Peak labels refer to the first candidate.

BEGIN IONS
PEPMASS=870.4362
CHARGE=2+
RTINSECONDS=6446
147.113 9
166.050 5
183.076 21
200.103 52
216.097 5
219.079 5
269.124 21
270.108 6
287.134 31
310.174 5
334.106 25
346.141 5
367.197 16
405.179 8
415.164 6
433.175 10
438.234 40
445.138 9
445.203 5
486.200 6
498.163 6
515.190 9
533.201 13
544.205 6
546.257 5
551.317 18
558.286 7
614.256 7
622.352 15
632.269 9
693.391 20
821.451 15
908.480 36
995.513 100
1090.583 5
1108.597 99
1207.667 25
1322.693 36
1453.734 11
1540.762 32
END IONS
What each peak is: 147.113 y1+; 551.317 y5+; 908.480 y8+; 995.513 y9+; 1108.597 y10+; 1207.667 y11+; 1540.762 y14+; 200.103 b2+; 533.201 b5+; 632.269 b6+; 1090.583 y10-H2O+; 183.076 b2-NH3+; 445.138 b4-NH3+; 515.190 b5-H2O+; 614.256 b6-H2O+; 334.106 internal-M[Oxidation]DA; 433.175 internal-M[Oxidation]DAV
Ranking:
  AQM[Oxidation]DAVLSDIEFSAVK (prob. 90%)
Modifications: oxidation on M3; Calculated mass: 1738.8448 Da; Precursor mass error: +7.5 ppm; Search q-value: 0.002; Observed mass: 1738.858 Da; Order taken from the database: A1-Q2, M3-A5, D9-E11, F12-V15

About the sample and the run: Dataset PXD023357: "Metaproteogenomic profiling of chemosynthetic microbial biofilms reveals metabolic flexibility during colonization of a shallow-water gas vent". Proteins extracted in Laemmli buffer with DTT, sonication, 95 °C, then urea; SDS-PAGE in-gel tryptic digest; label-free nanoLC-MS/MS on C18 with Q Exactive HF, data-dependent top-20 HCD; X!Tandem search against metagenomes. Digestion of the proteins employed trypsin.